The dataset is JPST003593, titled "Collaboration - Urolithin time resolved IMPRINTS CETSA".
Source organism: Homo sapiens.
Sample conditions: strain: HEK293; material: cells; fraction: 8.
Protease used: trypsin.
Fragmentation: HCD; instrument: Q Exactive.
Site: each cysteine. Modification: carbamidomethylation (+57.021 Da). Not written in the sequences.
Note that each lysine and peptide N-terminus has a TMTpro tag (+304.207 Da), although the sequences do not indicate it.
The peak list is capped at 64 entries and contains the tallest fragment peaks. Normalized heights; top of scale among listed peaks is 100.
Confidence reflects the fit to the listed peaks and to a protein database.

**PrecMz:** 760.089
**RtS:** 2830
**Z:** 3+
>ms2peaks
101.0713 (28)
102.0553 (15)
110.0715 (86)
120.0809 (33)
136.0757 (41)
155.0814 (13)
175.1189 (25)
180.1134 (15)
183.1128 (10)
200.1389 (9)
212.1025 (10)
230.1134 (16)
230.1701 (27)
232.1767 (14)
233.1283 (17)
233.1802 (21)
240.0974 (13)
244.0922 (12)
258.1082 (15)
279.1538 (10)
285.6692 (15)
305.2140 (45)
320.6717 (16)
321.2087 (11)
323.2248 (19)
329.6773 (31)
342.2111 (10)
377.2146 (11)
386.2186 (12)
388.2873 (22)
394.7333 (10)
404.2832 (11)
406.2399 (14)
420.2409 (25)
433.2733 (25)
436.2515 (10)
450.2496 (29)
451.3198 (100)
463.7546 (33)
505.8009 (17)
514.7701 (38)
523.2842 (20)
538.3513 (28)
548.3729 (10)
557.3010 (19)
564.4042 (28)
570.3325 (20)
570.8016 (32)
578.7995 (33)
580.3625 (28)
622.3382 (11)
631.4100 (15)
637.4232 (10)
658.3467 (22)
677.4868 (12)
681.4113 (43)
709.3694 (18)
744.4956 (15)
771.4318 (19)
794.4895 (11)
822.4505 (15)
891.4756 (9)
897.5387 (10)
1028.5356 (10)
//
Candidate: N[+0.9840]HTLQEQVTQLTEK [0.99]
Modified residues: deamidation on N1; Chemical formula: C86[13C]14H166N22[15N]4O33; Theoretical neutral mass: 2277.2462 Da; Bonds covered: 11 of 13; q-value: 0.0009; Stretches of unproven order: V8-Q10
Annotated peaks:
101.0713 → imm Q
102.0553 → imm E
110.0715 → imm H
279.1538 → b2++
305.2140 → cleaved tag
320.6717 → b3-H2O++
329.6773 → b3++
377.2146 → b4-H2O++
386.2186 → b4++
420.2409 → b1
450.2496 → b5++
451.3198 → y1
514.7701 → b6++
557.3010 → b2
578.7995 → b7++
580.3625 → y2
658.3467 → b3
681.4113 → y3
771.4318 → b4
794.4895 → y4
1028.5356 → b6